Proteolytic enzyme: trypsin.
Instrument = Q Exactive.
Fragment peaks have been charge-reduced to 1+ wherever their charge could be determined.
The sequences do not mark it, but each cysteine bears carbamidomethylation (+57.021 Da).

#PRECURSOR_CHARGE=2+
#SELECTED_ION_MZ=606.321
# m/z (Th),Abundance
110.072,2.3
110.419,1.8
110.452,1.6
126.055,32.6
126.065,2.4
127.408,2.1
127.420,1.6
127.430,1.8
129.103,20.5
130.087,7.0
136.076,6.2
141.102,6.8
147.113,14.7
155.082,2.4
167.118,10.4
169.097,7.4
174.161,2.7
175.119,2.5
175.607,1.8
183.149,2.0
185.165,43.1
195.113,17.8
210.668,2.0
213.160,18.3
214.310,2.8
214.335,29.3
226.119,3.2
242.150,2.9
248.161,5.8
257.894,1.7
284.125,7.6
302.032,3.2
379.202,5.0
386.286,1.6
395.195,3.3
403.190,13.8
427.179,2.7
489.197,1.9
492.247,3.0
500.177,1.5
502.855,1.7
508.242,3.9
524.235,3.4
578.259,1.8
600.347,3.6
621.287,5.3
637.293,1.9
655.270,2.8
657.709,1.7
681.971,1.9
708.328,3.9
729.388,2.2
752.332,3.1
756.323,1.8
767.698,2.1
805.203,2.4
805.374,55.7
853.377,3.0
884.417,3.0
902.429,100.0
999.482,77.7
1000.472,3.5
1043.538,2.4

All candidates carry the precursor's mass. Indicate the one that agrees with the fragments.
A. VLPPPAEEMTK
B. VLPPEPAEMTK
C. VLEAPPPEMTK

(A)

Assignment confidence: 99%
Peak labels: 129.103 y1-18, 130.087 y1-17, 141.102 internal-PA-28, 147.113 y1, 167.118 internal-PP-28, 169.097 internal-PA, 185.165 a2, 195.113 internal-PP, 213.160 b2, 248.161 y2, 379.202 y3, 395.195 internal-PPAE, 403.190 y7^2, 492.247 internal-PPPAE, 508.242 y4, 524.235 internal-PPAEE, 621.287 internal-PPPAEE, 637.293 y5, 708.328 y6, 805.374 y7, 884.417 y8-18, 902.429 y8, 999.482 y9